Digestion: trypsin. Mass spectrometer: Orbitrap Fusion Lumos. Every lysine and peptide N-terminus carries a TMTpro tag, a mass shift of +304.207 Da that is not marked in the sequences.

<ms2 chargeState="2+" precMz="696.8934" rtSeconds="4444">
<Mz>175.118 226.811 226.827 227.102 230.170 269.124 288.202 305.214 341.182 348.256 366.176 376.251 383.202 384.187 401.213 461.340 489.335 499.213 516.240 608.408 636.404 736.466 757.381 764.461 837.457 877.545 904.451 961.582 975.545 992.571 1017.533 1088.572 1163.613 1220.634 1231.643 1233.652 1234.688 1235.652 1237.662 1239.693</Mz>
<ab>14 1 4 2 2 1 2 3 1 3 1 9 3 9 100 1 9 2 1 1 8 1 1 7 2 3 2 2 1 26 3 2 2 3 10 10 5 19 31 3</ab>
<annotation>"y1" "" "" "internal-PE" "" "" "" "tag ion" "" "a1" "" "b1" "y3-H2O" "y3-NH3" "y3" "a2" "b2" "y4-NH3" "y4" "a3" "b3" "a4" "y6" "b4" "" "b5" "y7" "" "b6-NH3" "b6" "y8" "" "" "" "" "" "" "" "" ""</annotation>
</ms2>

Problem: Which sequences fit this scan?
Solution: ALFQLDPER
Conf.: 99%

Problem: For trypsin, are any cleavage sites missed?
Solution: None present.

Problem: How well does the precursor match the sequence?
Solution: Using the theoretical m/z of 696.8940, one obtains an error of -0.8 ppm.